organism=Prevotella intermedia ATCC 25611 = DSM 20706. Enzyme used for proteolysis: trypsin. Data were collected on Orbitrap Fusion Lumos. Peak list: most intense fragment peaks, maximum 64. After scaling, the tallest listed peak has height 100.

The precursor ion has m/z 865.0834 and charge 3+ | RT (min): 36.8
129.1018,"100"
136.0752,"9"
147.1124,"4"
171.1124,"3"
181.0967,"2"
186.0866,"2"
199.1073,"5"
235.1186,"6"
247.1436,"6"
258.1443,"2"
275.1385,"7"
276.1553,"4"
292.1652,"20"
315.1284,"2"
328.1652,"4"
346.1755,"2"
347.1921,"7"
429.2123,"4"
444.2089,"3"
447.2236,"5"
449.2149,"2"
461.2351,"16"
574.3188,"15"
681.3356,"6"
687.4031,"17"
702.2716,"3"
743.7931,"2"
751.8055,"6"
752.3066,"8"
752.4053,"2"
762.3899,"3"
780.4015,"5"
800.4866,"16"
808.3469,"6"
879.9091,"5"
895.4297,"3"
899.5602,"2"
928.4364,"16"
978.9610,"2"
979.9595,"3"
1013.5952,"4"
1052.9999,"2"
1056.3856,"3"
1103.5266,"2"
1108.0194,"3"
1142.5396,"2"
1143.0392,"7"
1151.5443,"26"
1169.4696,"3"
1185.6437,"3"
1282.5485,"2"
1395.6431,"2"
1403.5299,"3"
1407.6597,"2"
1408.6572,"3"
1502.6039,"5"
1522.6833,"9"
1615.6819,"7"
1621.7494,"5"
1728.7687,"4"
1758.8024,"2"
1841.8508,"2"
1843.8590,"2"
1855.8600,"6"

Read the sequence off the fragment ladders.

Precursor: m/z 865.0834; charge: 3+; neutral mass: 2592.228 Da.

The y series is read from the C-terminus and starts from water plus a proton (19.018):
y1 147.1124: +128.0946 = K
y2 276.1553: +129.0429 = E
y3 347.1921: +71.0368 = A
y4 461.2351: +114.0430 = N
y5 574.3188: +113.0837 = L/I
y6 687.4031: +113.0843 = L/I
y7 800.4866: +113.0835 = L/I
y8 899.5602: +99.0736 = V
y9 1013.5952: +114.0350 = N
y11 1185.6437: +172.0485 = possibly D + G
y12 1407.6597: +222.0160 = C(+119.00)
y13 1522.6833: +115.0236 = D
y14 1621.7494: +99.0661 = V
y15 1758.8024: +137.0530 = H
y16 1855.8600: +97.0576 = P
Step from the final y ion to the whole peptide (MH+): 737.38 = an open gap

These steps get as far as (737.38 Da)PHVDC(+119.00)(172.0485 Da)NVLLLNAEK, leaving the gaps open. Read L as L or I.

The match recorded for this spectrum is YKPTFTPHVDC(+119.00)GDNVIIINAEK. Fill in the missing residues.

737.38: YKPTFT, 737.375 by calculation
172.0485: GD, 172.048 by calculation
Its calculated mass is 2592.235 Da, and the precursor gives 2592.228.

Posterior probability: 90%
Assigned peaks: 129.1018 y1-H2O+, 136.0752 immonium Y, 147.1124 y1+, 171.1124 int(PT-CO), 181.0967 int(PT-H2O), 186.0866 int(NA), 199.1073 int(PT), 235.1186 int(PH), 258.1443 y2-H2O+, 275.1385 b2-NH3+, 276.1553 y2+, 292.1652 b2+, 315.1284 int(NAE), 328.1652 int(PTF-H2O), 346.1755 int(PTF), 347.1921 y3+, 444.2089 y4-NH3+, 447.2236 int(PTFT), 449.2149 int(PHVD), 461.2351 y4+, 574.3188 y5+, 681.3356 int(PTFTPH), 687.4031 y6+, 800.4866 y7+, 879.9091 y15++, 899.5602 y8+, 928.4364 y16++, 978.9610 y17++, 1013.5952 y9+, 1142.5396 y20-H2O++, 1143.0392 y20-NH3++, 1151.5443 y20++, 1185.6437 y11+, 1407.6597 y12+, 1408.6572 y12+ 13C, 1522.6833 y13+, 1621.7494 y14+, 1758.8024 y15+, 1855.8600 y16+